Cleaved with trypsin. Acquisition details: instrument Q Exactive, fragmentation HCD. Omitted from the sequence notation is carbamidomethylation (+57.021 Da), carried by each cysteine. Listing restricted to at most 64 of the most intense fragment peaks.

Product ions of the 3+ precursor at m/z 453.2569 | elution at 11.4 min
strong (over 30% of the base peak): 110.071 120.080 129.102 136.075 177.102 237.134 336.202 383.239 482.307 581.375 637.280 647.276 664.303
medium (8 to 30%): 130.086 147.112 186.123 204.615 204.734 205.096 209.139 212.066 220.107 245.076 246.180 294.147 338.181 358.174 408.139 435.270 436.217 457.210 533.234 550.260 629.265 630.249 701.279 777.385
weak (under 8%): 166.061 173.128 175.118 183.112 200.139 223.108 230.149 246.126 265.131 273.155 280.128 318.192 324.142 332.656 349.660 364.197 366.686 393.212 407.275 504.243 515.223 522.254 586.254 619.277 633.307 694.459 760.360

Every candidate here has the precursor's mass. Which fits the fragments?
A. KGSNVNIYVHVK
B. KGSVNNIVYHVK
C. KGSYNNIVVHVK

Choice C (KGSYNNIVVHVK). b and y ions that find a matching peak: 6 for A, 5 for B and 13 for C.

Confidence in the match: 99%
Explained peaks: 110.071: H immonium, 129.102: y1-H2O+, 130.086: y1-NH3+, 136.075: Y immonium, 147.112: y1+, 186.123: b2+, 246.180: y2+, 273.155: b3+, 324.142: b6-NH3++, 332.656: b6++, 336.202: int(VVH), 383.239: y3+, 435.270: int(VVHV), 436.217: b4+, 482.307: y4+, 533.234: b5-NH3+, 550.260: b5+, 581.375: y5+, 647.276: b6-NH3+, 664.303: b6+, 694.459: y6+, 760.360: b7-NH3+, 777.385: b7+